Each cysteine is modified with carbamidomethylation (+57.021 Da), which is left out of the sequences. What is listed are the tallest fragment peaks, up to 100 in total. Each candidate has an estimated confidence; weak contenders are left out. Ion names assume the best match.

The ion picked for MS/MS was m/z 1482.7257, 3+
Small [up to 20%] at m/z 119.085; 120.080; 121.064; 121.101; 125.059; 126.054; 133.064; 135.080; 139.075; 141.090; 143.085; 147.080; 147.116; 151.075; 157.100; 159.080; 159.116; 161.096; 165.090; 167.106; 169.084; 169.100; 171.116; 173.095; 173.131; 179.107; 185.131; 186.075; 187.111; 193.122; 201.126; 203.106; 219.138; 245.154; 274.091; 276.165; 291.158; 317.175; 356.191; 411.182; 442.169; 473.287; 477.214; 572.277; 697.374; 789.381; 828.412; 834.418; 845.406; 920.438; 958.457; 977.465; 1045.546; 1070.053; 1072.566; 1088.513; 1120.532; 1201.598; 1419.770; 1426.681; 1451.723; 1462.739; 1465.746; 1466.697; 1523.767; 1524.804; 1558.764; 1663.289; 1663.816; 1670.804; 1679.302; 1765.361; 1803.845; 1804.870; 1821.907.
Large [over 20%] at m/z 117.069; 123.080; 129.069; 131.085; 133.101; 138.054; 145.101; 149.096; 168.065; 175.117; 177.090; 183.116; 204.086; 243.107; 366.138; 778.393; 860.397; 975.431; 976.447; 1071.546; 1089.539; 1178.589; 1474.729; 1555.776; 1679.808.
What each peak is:
120.080,F immonium
175.117,y(1)+
243.107,b(3)+
276.165,y(2)+
356.191,b(4)+
411.182,internal PPTD
477.214,y(3)-NH3+
572.277,b(6)-H2O+
778.393,y(13)++
860.397,y(6)+
958.457,b(10)-H2O+
975.431,y(7)+
1071.546,b(11)-H2O+
1088.513,y(8)+
1089.539,b(11)+
1120.532,b(22)++
1201.598,y(9)+
1555.776,y(13)+
1670.804,b(32)-H2O++
1679.302,y(29)++
1679.808,b(32)++
Possible identities:
1. GGQLSFTDLGLPPTDHLQASFGFQTFQPSGILLDHQTW(diox)TR | 0.35
Precursor neutral mass: 4445.155 Da

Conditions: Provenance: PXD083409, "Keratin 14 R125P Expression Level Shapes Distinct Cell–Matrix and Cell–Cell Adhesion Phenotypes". Organism: Homo sapiens. Conditions of this sample: material: integrin adhesion complexes from keratinocytes; time: 72 h culture; extract: DTBP-crosslinked integrin adhesion complex isolation, in-gel trypsin digestion. Digestion of the proteins employed trypsin. Instrument | Q Exactive HF.